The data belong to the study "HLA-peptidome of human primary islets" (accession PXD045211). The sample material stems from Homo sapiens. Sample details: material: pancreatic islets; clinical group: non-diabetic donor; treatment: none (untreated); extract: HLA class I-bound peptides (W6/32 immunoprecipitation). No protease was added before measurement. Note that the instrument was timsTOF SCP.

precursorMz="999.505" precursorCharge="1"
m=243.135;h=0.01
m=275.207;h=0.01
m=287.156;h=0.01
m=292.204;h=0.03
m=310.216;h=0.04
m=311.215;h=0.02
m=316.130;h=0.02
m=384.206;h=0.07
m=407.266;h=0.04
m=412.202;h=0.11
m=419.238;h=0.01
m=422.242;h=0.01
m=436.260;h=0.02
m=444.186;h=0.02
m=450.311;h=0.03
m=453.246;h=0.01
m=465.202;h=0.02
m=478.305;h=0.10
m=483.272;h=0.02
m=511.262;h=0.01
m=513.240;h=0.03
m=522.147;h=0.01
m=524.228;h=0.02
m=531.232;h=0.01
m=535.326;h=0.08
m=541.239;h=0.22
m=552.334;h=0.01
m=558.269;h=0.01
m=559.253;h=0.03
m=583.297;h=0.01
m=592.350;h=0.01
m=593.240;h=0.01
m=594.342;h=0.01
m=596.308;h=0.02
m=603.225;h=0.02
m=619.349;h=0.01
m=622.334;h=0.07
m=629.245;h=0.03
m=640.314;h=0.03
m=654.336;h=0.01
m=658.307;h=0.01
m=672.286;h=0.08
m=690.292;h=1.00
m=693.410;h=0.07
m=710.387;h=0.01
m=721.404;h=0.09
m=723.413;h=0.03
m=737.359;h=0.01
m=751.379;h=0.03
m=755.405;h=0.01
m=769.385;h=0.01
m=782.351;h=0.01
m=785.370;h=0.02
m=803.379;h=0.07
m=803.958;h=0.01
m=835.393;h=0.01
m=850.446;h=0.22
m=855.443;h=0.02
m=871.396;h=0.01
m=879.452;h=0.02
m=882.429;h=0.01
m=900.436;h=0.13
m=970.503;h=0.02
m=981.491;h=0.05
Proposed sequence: VPLPAGWEM
Certainty: 99%
Formula: C47H70N10O12S
Theoretical neutral mass: 998.4895 Da
Backbone bonds with an ion: 8 of 8
Source protein: Transcriptional coactivator YAP1 (YAP1, P46937)
Precursor neutral mass: 998.498 Da
Residues whose order the peaks leave open: none
Identified fragments:
- y5, 593.240
- y6 +P, 690.292
- y7 +L, 803.379
- y8 +P, 900.436
- b3 +VPL, 310.216
- b4 +P, 407.266
- b5 +A, 478.305
- b6 +G, 535.326
- b7 +W, 721.404
- b8 +E, 850.446
- y6-H2O, 672.286
- y7-H2O, 785.370
- y8-H2O, 882.429
- a5, 450.311
- a7, 693.410
- precursor-H2O, 981.491
- int(WE), 316.130
- int(PAGW), 412.202
- int(PLPAG), 436.260
- int(AGWE), 444.186
- int(PAGWE), 541.239
- int(PLPAGW), 622.334
- b3 iso1, 311.215